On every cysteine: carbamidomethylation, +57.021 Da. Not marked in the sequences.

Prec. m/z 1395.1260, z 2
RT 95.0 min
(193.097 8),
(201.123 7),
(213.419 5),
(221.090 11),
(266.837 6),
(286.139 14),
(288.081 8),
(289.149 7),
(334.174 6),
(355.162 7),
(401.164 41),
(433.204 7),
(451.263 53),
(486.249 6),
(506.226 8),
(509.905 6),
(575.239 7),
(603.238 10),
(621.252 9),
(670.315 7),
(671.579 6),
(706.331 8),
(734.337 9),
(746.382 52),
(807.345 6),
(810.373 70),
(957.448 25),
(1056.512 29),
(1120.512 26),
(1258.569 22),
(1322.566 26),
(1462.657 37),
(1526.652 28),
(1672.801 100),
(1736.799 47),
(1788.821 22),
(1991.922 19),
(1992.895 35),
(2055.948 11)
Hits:
1) GYIGDDIGFDPLGFSDYFPM[Oxidation]DYLR - 0.99
PTMs: oxidation on M20; Calculated monoisotopic mass: 2788.2367 Da; Matched intensity: 83%; Backbone bonds with an ion: 12 of 23; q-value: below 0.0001; From protein: Protein fucoxanthin chlorophyll a/c protein (Lhcr12, B7FQE0); Position in protein: 49-72; Species: Phaeodactylum tricornutum; Precursor neutral mass: 2788.237 Da; Order not fixed by the main ion series: G1-Y2, G4-D5, G8-D10, P11-L12, G13-F14, S15-D16, P19-D21, Y22-R24
Peak labels: a2 (193.10), b2 (221.09), internal-IGD (286.14), internal-GDD (288.08), b3 (334.17), internal-IGDD (401.16), internal-DIGF (433.20), y3 (451.26), b5 (506.23), b6-H2O (603.24), b6 (621.25), b7 (734.34), y6-CH4SO (746.38), y6 (810.37), y7 (957.45), y8-CH4SO (1056.51), y8 (1120.51), y10-CH4SO (1258.57), y10 (1322.57), y12-CH4SO (1462.66), y12 (1526.65), y14-CH4SO (1672.80), y14 (1736.80), y17-CH4SO (1991.92), y17 (2055.95)

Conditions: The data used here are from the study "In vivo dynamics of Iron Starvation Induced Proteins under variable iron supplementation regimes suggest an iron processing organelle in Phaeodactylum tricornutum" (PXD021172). Origin (species): Phaeodactylum tricornutum. Experimental condition: material: cells. Digestion: trypsin. Note that the instrument was Q Exactive Plus.